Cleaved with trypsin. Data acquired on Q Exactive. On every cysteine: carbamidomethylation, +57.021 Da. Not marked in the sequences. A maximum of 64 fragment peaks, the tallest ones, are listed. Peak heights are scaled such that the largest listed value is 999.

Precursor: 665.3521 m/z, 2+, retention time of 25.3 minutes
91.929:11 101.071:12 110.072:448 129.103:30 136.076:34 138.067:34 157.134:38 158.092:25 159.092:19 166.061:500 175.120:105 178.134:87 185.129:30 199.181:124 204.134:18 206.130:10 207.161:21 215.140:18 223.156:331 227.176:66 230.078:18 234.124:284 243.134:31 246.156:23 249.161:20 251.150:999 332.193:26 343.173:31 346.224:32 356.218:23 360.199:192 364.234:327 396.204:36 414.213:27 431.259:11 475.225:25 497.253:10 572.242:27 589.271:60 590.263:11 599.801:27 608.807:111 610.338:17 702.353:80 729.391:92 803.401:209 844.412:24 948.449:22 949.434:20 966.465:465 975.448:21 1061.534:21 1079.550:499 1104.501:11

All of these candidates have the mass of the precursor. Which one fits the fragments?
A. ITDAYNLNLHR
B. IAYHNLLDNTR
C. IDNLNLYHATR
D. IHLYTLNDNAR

The peptide is IHLYTLNDNAR (D). Matched ions (b and y): 3 for A, 3 for B, 2 for C and 12 for D.

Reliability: 99%
Annotation: y1 (175.120) | y2 (246.156) | y3 (360.199) | y4 (475.225) | y5 (589.271) | y6 (702.353) | y7 (803.401) | y8 (966.465) | y9 (1079.550) | y10++ (608.807) | b2 (251.150) | b3 (364.234) | y1-NH3 (158.092) | y3-NH3 (343.173) | y5-NH3 (572.242) | y8-H2O (948.449) | y8-NH3 (949.434) | y9-H2O (1061.534) | y10-H2O++ (599.801) | b3-H2O (346.224) | b5-H2O (610.338) | a2 (223.156) | TL internal (215.140) | ND internal (230.078) | HLY internal (414.213) | immonium H (110.072) | immonium Y (136.076)